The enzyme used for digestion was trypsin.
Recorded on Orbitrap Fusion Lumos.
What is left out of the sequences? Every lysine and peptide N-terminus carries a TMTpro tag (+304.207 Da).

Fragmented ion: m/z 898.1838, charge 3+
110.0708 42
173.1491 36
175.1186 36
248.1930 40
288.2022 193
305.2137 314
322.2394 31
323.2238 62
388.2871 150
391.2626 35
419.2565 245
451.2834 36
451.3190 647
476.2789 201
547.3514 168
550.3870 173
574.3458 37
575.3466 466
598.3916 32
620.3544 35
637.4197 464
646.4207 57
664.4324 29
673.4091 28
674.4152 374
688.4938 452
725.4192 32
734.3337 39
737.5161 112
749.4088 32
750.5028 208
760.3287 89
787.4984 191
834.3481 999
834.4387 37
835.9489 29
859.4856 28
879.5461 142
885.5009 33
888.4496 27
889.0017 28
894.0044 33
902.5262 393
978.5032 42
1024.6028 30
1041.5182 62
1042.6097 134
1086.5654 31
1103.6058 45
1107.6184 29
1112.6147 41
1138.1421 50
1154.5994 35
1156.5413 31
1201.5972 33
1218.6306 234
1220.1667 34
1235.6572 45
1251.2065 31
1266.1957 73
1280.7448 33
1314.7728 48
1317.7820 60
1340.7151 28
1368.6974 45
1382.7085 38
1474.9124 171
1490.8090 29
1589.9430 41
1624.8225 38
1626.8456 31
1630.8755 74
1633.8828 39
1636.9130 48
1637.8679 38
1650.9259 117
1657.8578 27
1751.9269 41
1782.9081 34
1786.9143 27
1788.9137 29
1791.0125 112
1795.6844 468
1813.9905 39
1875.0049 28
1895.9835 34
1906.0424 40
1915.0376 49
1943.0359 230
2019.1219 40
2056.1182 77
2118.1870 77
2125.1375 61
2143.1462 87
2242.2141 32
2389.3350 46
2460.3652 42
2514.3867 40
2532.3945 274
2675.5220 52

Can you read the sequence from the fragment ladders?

The precursor sits at m/z 898.1838 with charge 3+, so the neutral mass is 2691.530 Da.

y ladder, read from the C-terminal end, beginning with water plus a proton (19.018):
y1 451.3190: +432.3012 = K(+304.21)
y2 550.3870: +99.0680 = V
y3 637.4197: +87.0327 = S
y4 750.5028: +113.0831 = L/I
y5 879.5461: +129.0433 = E
y6 1042.6097: +163.0636 = Y
y7 1474.9124: +432.3027 = K(+304.21)
y8 1589.9430: +115.0306 = D
y10 1791.0125: +201.0695 = a gap (could be N + S, in either order)
y11 1906.0424: +115.0299 = D
y12 2019.1219: +113.0795 = L/I
y13 2118.1870: +99.0651 = V
Subtracting the last y ion from MH+: 574.35 = a gap (could be N + R, after taking off the terminal +304.21, in either order)

The b series is read from the N-terminus and starts from a proton (1.007):
b1 419.2565: +418.2492 = N with the terminal +304.21
b2 476.2789: +57.0224 = G
b3 575.3466: +99.0677 = V
b4 674.4152: +99.0686 = V
b5 787.4984: +113.0832 = L/I
b6 902.5262: +115.0278 = D
b8 1103.6058: +201.0796 = a gap (could be N + S, in either order)
b9 1218.6306: +115.0248 = D
b10 1650.9259: +432.2953 = K(+304.21)
b11 1813.9905: +163.0646 = Y
b12 1943.0359: +129.0454 = E
b13 2056.1182: +113.0823 = L/I
b14 2143.1462: +87.0280 = S
b15 2242.2141: +99.0679 = V
Subtracting water and the last b ion from MH+: 432.31 = K(+304.21)

Sequence with mass gaps: NGVVLD[201.0796 Da]DKYELSVK. L stands for leucine or isoleucine, which have the same mass.

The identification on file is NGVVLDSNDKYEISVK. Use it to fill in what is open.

201.0796 = SN (calculated 201.075)
Calculated mass 2691.526 Da; observed 2691.530 Da.

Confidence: firm, 99%
Assigned peaks:
451.3190,y(1) +K
550.3870,y(2) +V
637.4197,y(3) +S
750.5028,y(4) +I
879.5461,y(5) +E
1042.6097,y(6) +Y
1474.9124,y(7) +K
1589.9430,y(8) +D
1791.0125,y(10) +SN
1906.0424,y(11) +D
2019.1219,y(12) +L
2118.1870,y(13) +V
419.2565,b(1) +N
476.2789,b(2) +G
575.3466,b(3) +V
674.4152,b(4) +V
787.4984,b(5) +L
902.5262,b(6) +D
1103.6058,b(8) +SN
1218.6306,b(9) +D
1650.9259,b(10) +K
1813.9905,b(11) +Y
1943.0359,b(12) +E
2056.1182,b(13) +I
2143.1462,b(14) +S
2242.2141,b(15) +V
1024.6028,y(6)-H2O
885.5009,b(6)-NH3
1086.5654,b(8)-NH3
1201.5972,b(9)-NH3
2125.1375,b(14)-H2O
1112.6147,b(15)-H2O++
391.2626,a(1)
547.3514,a(3)
646.4207,a(4)
1915.0376,a(12)
725.4192,KYE internal
749.4088,SNDK internal
305.2137,intact tag